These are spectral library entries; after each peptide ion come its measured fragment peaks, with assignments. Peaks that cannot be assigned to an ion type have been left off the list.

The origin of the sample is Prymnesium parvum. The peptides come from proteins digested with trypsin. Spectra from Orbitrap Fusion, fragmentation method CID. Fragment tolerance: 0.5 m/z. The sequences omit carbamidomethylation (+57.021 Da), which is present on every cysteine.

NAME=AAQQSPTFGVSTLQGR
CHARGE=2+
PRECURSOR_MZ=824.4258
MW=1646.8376
peak_mz  height  ion
271.23  15  b_3
360.33  31  y_3
399.26  15  b_4
468.36  13  b_5-H2O
469.25  22  b_5-NH3
473.26  24  y_4
486.18  69  b_5
574.30  13  y_5
661.41  100  y_6
814.28  14  b_8-NH3
815.58  16  precursor-H2O 2+
817.45  62  y_8
970.54  13  b_10-NH3
987.56  27  b_10
1162.63  78  y_11
1249.61  22  y_12
$$$$
Probability correct: 90%

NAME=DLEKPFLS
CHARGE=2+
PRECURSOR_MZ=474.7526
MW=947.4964
peak_mz  height  ion
201.16  66  a_2
229.11  53  b_2
296.15  7  y_5 2+
358.21  23  b_3
408.26  14  y_7-H2O 2+
422.33  32  b_7 2+
463.37  15  y_4
465.80  38  precursor-H2O 2+
591.37  26  y_5
592.37  11  y_5 13C
720.42  100  y_6
721.36  41  y_6 13C
730.41  13  b_6
843.53  66  b_7
844.51  35  b_7 13C
$$$$
Probability correct: 99%

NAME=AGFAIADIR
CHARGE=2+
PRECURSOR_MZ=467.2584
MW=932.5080
peak_mz  height  ion
276.15  26  b_3
288.19  100  y_2
347.25  78  b_4
403.20  71  y_3
460.35  86  b_5
474.30  96  y_4
587.37  49  y_5
$$$$
Probability correct: 99%